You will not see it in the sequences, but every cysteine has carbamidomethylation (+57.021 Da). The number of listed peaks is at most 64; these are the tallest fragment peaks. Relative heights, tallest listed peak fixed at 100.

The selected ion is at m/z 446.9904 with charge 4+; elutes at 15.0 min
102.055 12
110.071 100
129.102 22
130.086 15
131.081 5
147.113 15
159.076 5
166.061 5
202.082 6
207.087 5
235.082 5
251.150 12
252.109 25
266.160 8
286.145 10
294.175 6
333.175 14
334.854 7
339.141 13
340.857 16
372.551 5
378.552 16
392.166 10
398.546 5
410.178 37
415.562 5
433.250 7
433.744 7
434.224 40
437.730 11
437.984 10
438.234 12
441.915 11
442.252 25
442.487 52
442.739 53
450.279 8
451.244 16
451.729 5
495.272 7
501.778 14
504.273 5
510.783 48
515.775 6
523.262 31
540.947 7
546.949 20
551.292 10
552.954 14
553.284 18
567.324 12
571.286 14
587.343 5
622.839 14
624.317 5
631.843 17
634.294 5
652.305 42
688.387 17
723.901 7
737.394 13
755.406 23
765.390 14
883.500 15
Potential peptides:
  HNSALEIHKAIHTGEK, 0.99
Share of listed intensity explained: 87%
Backbone bonds with an ion: 13 of 15
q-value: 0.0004
Measured neutral mass: 1783.932 Da
Order not fixed by the main ion series: H1-N2, G14-E15
Annotation:
102.055 12 imm E
110.071 100 imm H
129.102 22 y1-H2O
130.086 15 y1-NH3
131.081 5 int(SA-CO)
147.113 15 y1
159.076 5 int(SA)
166.061 5 unassigned
202.082 6 int(NS)
207.087 5 unassigned
235.082 5 b2-NH3
251.150 12 int(IH)
252.109 25 b2
266.160 8 int(HK)
286.145 10 y5²⁺
294.175 6 unassigned
333.175 14 y3
334.854 7 unassigned
339.141 13 b3
340.857 16 y9³⁺
372.551 5 unassigned
378.552 16 y10³⁺
392.166 10 b4-H2O
398.546 5 unassigned
410.178 37 b4
415.562 5 unassigned
433.250 7 y8-H2O²⁺
433.744 7 y8-NH3²⁺
434.224 40 y4
437.730 11 unassigned
437.984 10 unassigned
438.234 12 unassigned
441.915 11 unassigned
442.252 25 y8²⁺
442.487 52 p-H2O⁴⁺
442.739 53 p-H2O⁴⁺ 13C
450.279 8 int(IHKA)
451.244 16 b12³⁺
451.729 5 b8²⁺
495.272 7 a5
501.778 14 y9-H2O²⁺
504.273 5 unassigned
510.783 48 y9²⁺
515.775 6 b9²⁺
523.262 31 b5
540.947 7 unassigned
546.949 20 b15³⁺
551.292 10 b10²⁺
552.954 14 unassigned
553.284 18 unassigned
567.324 12 y10²⁺
571.286 14 y5
587.343 5 unassigned
622.839 14 y11-H2O²⁺
624.317 5 a6
631.843 17 y11²⁺
634.294 5 b6-H2O
652.305 42 b6
688.387 17 y12²⁺
723.901 7 y13²⁺
737.394 13 y7-H2O
755.406 23 y7
765.390 14 b7
883.500 15 y8

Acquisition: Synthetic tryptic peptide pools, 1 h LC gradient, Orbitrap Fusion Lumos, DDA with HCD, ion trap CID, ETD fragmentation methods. Sample details: run type: standard; material: synthetic tryptic peptide pool. Fragmented by HCD. Sample: chemically synthesised peptides.